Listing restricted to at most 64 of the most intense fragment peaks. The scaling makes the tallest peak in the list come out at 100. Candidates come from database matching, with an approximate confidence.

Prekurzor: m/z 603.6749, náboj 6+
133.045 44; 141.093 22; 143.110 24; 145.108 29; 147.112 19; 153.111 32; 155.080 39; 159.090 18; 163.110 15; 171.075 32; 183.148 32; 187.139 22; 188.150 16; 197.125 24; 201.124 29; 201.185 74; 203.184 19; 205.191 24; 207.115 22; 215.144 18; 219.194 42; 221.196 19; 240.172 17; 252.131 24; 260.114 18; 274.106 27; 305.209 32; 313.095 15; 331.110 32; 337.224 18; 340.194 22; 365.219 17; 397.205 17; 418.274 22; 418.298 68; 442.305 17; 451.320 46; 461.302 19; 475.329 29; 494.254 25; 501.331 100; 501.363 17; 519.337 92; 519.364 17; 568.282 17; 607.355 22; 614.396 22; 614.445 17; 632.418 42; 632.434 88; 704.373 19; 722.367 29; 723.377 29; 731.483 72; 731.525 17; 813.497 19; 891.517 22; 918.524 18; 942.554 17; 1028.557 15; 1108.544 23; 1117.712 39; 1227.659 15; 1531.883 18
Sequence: [iTRAQ8plex]-LTLVC[Carbamidomethyl]STAPGPLELDLTGDLESFK[iTRAQ8plex]K[iTRAQ8plex]
Chance of being right: 90%
Modifications: an iTRAQ 8-plex tag on the N-terminus, carbamidomethylation on C5, an iTRAQ 8-plex tag on K24 and an iTRAQ 8-plex tag on K25; Elemental formula: C141[13C]21H270N37[15N]3O49S; Calculated mass: 3616.0202 Da; Intensity explained: 35%; Backbone bonds with an ion: 9 of 24; Protein match: Rho GDP-dissociation inhibitor 1 (ARHGDIA, A0ABI7YR66); Taxon: Felis catus; Neutral mass: 3616.006 Da
Peak identities: 252.13 (internal PGP); 305.21 (intact tag); 397.21 (internal GPLE); 418.30 (b1+); 442.31 (y2++); 451.32 (y1+); 494.25 (internal PGPLE); 501.33 (b2-H2O+); 519.34 (b2+); 632.43 (b3+); 731.48 (b4+); 891.52 (b5+); 1117.71 (y4+); 1531.88 (y8+)

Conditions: The sample was sourced from Felis catus. Cats were orally infected with Toxoplasma gondii PRU cysts or given PBS, and six organs were harvested on day 7 post-infection. iTRAQ 8-plex proteomics compared infected and control cats in each organ. Conditions of this sample: time: 7 days post-infection. Proteins were cut into peptides with trypsin. The instrument was TripleTOF 5600.